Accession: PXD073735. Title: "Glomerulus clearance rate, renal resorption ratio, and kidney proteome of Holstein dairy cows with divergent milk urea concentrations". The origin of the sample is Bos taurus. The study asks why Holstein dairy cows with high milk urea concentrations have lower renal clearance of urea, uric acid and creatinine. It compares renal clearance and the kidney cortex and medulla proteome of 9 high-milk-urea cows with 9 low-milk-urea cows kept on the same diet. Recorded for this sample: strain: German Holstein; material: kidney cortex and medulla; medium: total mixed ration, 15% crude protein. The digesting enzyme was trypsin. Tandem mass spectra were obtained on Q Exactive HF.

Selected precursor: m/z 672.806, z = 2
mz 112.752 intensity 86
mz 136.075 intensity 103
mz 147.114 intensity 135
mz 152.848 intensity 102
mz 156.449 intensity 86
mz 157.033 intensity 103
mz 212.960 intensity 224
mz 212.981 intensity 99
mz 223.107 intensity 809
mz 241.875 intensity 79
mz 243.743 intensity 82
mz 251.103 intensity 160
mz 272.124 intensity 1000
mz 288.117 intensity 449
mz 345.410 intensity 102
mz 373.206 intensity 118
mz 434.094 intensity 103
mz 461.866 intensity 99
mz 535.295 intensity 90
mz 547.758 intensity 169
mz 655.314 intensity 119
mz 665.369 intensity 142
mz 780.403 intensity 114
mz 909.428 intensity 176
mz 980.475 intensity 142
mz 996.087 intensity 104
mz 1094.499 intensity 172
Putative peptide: SYNAEDNEKFK, probability 99%
PTMs: none
Molecular formula: C58H85N15O22
Theoretical neutral mass: 1343.5994 Da
Matched intensity: 41%
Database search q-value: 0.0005
Source protein: CXXC motif containing zinc binding protein (CZIB, Q32P66)
Observed mass: 1343.597 Da
Ions assigned:
mz 112.752 intensity 86 "unknown"
mz 136.075 intensity 103 "imm Y"
mz 147.114 intensity 135 "y1"
mz 152.848 intensity 102 "unknown"
mz 156.449 intensity 86 "unknown"
mz 157.033 intensity 103 "unknown"
mz 212.960 intensity 224 "unknown"
mz 212.981 intensity 99 "unknown"
mz 223.107 intensity 809 "a2"
mz 241.875 intensity 79 "unknown"
mz 243.743 intensity 82 "unknown"
mz 251.103 intensity 160 "b2"
mz 272.124 intensity 1000 "unknown"
mz 288.117 intensity 449 "unknown"
mz 345.410 intensity 102 "unknown"
mz 373.206 intensity 118 "unknown"
mz 434.094 intensity 103 "unknown"
mz 461.866 intensity 99 "unknown"
mz 535.295 intensity 90 "unknown"
mz 547.758 intensity 169 "y9++"
mz 655.314 intensity 119 "unknown"
mz 665.369 intensity 142 "y5"
mz 780.403 intensity 114 "y6"
mz 909.428 intensity 176 "y7"
mz 980.475 intensity 142 "y8"
mz 996.087 intensity 104 "unknown"
mz 1094.499 intensity 172 "y9"